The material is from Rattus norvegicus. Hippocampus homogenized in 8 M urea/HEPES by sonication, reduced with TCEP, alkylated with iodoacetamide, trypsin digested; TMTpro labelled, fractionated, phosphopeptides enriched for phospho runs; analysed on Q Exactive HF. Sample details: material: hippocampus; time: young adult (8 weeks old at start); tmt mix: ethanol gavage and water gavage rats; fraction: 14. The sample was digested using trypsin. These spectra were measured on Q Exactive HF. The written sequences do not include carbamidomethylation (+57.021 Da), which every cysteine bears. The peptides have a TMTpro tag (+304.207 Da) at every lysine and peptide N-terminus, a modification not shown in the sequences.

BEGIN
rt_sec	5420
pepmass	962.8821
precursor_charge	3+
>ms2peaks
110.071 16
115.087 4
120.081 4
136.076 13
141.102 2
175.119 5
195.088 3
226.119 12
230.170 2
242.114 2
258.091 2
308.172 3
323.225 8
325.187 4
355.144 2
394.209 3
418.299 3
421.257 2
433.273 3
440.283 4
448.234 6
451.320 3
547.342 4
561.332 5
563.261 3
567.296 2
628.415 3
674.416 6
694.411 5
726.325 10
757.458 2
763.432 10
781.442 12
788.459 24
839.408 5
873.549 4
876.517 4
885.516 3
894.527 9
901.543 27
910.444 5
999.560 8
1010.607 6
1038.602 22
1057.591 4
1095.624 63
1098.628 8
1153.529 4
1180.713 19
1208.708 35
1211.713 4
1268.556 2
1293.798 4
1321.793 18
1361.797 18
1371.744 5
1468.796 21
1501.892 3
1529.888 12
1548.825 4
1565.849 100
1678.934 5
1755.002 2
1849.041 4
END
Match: QQLNIHGLLPPCIVNQEIQVLR, probability 99%
Mods: only the fixed ones | Precursor error: +0.4 ppm | Intensity explained: 70% | Backbone bonds with an ion: 18 of 21 | From protein: Malic enzyme (Me1, F1LQQ1) | Residues: 36-57 | Measured neutral mass: 2885.624 Da | Order taken from the database: I18-L21
Ion assignments: 110.071 is H immonium | 175.119 is y1 | 195.088 is internal HG | 258.091 is internal PC | 308.172 is internal IHG | 355.144 is internal PPC | 421.257 is internal IHGL | 433.273 is b1 | 561.332 is b2 | 567.296 is internal PPCIV | 628.415 is y5 | 674.416 is b3 | 757.458 is y6 | 788.459 is b4 | 873.549 is a5 | 885.516 is y7 | 901.543 is b5 | 999.560 is y8 | 1010.607 is a6 | 1038.602 is b6 | 1095.624 is b7 | 1098.628 is y9 | 1180.713 is a8 | 1208.708 is b8 | 1211.713 is y10 | 1293.798 is a9 | 1321.793 is b9 | 1371.744 is y11 | 1468.796 is y12 | 1548.825 is y13-NH3 | 1565.849 is y13 | 1678.934 is y14 | 1849.041 is y16